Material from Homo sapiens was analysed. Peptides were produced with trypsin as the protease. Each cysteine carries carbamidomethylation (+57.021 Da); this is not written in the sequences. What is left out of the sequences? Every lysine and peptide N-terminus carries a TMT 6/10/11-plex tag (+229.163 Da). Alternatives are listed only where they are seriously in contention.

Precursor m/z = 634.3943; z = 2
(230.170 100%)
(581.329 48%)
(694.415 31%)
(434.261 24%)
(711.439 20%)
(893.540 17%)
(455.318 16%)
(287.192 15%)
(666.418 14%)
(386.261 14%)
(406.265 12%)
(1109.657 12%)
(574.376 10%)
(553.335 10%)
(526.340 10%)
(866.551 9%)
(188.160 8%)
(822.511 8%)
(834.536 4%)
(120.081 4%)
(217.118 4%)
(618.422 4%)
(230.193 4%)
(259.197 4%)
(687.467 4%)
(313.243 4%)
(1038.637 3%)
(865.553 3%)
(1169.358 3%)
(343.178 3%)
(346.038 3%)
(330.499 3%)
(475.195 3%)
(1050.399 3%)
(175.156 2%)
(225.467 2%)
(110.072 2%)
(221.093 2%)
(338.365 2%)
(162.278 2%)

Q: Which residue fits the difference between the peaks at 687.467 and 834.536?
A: The interval measures 147.069 and matches phenylalanine (F), residue mass 147.068.

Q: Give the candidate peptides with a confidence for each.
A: GFFIKPT
Confidence in the match: good

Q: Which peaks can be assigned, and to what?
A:
217.12	y2
574.38	y3
687.47	y4
834.54	y5
287.19	b1
434.26	b2
581.33	b3
694.42	b4
526.34	b5++
259.20	a1
406.27	a2
553.34	a3
666.42	a4
455.32	internal KP
618.42	internal FIK
120.08	F immonium
230.17	whole tag

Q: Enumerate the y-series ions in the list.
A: y2, y3, y4 and y5.